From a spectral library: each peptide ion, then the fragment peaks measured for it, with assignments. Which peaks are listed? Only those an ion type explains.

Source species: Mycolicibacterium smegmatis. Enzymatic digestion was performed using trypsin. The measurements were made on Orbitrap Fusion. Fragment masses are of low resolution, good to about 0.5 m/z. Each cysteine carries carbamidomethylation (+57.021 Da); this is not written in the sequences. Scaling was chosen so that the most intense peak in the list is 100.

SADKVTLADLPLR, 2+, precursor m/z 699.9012
157.12 ... 18.3 (y1-H2O); 159.17 ... 42.8 (b2); 175.11 ... 41.7 (y1); 368.21 ... 15.1 (y3-NH3); 385.20 ... 12.6 (y3 or b4-NH3); 402.23 ... 14.6 (b4); 483.34 ... 18.4 (b5-H2O); 498.36 ... 71.6 (y4); 499.41 ... 11.1 (y4 isotope); 501.21 ... 32.4 (b5)
613.26 ... 19.4 (y5); 684.32 ... 24.0 (y6); 797.43 ... 20.4 (y7); 898.54 ... 100.0 (y8); 899.54 ... 37.8 (y8 isotope); 997.60 ... 44.1 (y9); 998.69 ... 19.6 (y9 isotope)
Est. probability: 0.99

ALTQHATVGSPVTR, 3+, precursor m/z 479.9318
157.11 ... 100.0 (y1-H2O or a2); 175.18 ... 36.0 (y1); 185.10 ... 38.4 (b2); 236.69 ... 56.8 (y4++); 259.16 ... 16.1 (y2-NH3); 276.22 ... 25.4 (y2); 375.27 ... 22.5 (y3); 472.35 ... 85.5 (y4); 512.93 ... 38.4 (y10++); 559.29 ... 19.5 (y5)
616.31 ... 72.7 (y6); 617.31 ... 31.8 (y6 isotope); 715.43 ... 24.1 (y7); 716.54 ... 12.8 (y7 isotope); 723.34 ... 10.2 (b7); 798.50 ... 10.2 (y8-H2O); 816.52 ... 42.1 (y8); 817.47 ... 21.5 (y8 isotope); 887.49 ... 33.3 (y9); 888.48 ... 16.5 (y9 isotope)
1024.61 ... 15.6 (y10)
Est. probability: 0.99

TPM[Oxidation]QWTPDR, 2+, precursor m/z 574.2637
157.10 ... 10.1 (y1-H2O); 159.10 ... 22.4 (imm. W); 171.09 ... 50.5 (a2); 175.05 ... 100.0 (y1); 199.17 ... 21.6 (b2); 328.13 ... 12.9 (b3-H2O); 370.20 ... 20.2 (y3-NH3); 387.23 ... 53.4 (y3); 475.31 ... 23.2 (y7++); 488.30 ... 71.3 (y4)
523.96 ... 87.6 (y8++); 656.31 ... 8.4 (y5-H2O); 674.36 ... 74.4 (y5); 675.43 ... 33.3 (y5 isotope); 785.38 ... 23.1 (y6-NH3); 802.46 ... 69.6 (y6); 803.40 ... 20.9 (y6 isotope); 949.45 ... 26.3 (y7)
Est. probability: 0.99

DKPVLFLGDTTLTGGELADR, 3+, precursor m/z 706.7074
157.14 ... 68.1 (y1-H2O); 171.08 ... 25.0 (b3++); 175.17 ... 66.9 (y1); 244.08 ... 21.5 (b2); 273.18 ... 21.6 (y2-NH3); 290.18 ... 20.7 (y2); 457.20 ... 18.7 (y4-NH3); 474.25 ... 45.2 (y4); 660.32 ... 48.6 (y6); 717.38 ... 100.0 (y7)
718.44 ... 33.2 (y7 isotope); 785.49 ... 20.5 (a7); 931.53 ... 76.7 (y9); 932.39 ... 18.2 (y9 isotope); 938.47 ... 20.1 (y18++); 967.62 ... 95.6 (b9-H2O); 1002.44 ... 71.0 (y19++)
Est. probability: 0.99

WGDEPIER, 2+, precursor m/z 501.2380
175.18 ... 49.5 (y1); 244.12 ... 8.0 (b2); 257.70 ... 13.2 (y4++); 286.17 ... 9.1 (y2-H2O); 304.24 ... 7.3 (y2); 359.18 ... 6.6 (b3); 417.22 ... 9.1 (y3); 514.32 ... 100.0 (y4); 515.25 ... 14.6 (y4 isotope); 625.36 ... 21.2 (y5-H2O)
626.25 ... 7.0 (y5-H2O isotope); 643.42 ... 42.1 (y5); 644.38 ... 7.5 (y5 isotope); 758.36 ... 15.2 (y6); 799.37 ... 6.8 (a7); 815.50 ... 61.1 (y7); 816.47 ... 11.6 (y7 isotope)
Est. probability: 0.99